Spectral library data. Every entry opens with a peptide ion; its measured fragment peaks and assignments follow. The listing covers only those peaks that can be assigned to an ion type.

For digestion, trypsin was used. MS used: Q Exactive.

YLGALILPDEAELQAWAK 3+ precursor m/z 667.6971
(101.0710 7) immonium Q
(102.0554 21) immonium E
(129.1030 21) y1-18
(130.0864 18) y1-17
(136.0760 100) immonium Y
(147.1129 25) y1
(159.0922 26) immonium W
(218.1509 26) y2
(242.1502 69) LGA internal
(249.1604 44) a2
(277.1551 18) b2
(334.1766 20) b3
(342.1292 33) PDE internal
(355.2338 29) LGAL internal
(377.2203 20) a4
(404.2296 23) y3
(405.2117 29) b4
(413.1663 19) PDEA internal
(442.2296 8) AELQ internal
(475.2636 33) y4
(490.3026 26) a5
(518.2964 31) b5
(542.2100 8) PDEAE internal
(603.3175 9) y5
(631.3810 18) b6
(716.4107 29) y6
(845.4441 11) y7
(916.4841 17) y8
(1160.5626 10) y10
Est. probability: 0.99

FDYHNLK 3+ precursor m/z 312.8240
(110.0719 20) immonium H
(120.0811 100) immonium F
(129.1025 12) y1-18
(130.0867 7) y1-17
(136.0757 14) immonium Y
(147.1127 7) y1
(260.1973 2) y2
(301.1302 3) YH internal
(337.6859 1) y5(2+)
(357.2141 1) y3-17
(365.1929 2) HNL internal
(374.2396 4) y3
(415.1734 1) YHN internal
(416.1563 5) DYH internal
(511.2991 9) y4
(530.2021 2) DYHN internal
Est. probability: 0.99

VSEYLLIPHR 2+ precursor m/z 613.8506
(159.1129 29) a2
(175.1200 63) y1
(187.1075 100) b2
(298.1371 47) b3-18
(409.2310 89) y3
(522.3130 71) y4
(635.3966 58) y5
(748.4750 62) y6
Est. probability: 0.99